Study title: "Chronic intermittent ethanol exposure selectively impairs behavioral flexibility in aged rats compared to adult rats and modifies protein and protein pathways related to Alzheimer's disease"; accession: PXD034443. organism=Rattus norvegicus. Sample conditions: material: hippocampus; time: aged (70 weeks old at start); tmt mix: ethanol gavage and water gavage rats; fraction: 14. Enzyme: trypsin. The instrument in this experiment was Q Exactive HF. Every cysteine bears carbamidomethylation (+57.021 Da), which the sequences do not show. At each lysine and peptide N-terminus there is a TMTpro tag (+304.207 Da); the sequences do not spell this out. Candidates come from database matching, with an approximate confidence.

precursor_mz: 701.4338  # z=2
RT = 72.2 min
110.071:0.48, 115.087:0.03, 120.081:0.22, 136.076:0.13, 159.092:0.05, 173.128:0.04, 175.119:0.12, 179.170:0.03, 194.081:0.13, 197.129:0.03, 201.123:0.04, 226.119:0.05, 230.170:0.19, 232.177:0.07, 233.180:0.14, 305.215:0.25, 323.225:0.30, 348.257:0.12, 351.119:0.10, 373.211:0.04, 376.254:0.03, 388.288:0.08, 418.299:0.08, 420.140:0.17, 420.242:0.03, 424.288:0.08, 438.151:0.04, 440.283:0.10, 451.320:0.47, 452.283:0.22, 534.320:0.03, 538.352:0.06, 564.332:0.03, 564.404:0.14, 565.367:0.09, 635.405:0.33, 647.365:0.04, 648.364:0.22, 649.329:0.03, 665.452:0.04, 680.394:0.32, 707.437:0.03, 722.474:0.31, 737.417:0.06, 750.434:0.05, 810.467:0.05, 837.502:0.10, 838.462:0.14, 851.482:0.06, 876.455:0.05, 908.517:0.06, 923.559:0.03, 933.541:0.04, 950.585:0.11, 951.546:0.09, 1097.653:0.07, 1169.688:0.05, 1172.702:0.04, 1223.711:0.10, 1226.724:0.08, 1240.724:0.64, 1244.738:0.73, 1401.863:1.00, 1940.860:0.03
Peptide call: FLDGTLK
Probability correct: 0.99
Other contenders: none
Molecular formula: C53[13C]14H110N10[15N]4O17; Calculated mass: 1400.8524 Da; Precursor mass error: +0.4 ppm; Intensity explained: 41%; Protein: Galactose mutarotase (Galm, Q66HG4)
Annotation:
| m/z | ion |
|---|---|
| 451.32 | y1 |
| 564.40 | y2 |
| 665.45 | y3 |
| 722.47 | y4 |
| 837.50 | y5 |
| 950.59 | y6 |
| 452.28 | b1 |
| 565.37 | b2 |
| 680.39 | b3 |
| 737.42 | b4 |
| 838.46 | b5 |
| 951.55 | b6 |
| 933.54 | b6-H2O |
| 424.29 | a1 |
| 810.47 | a5 |
| 1401.86 | parent |
| 120.08 | F immonium |
| 305.22 | tag ion |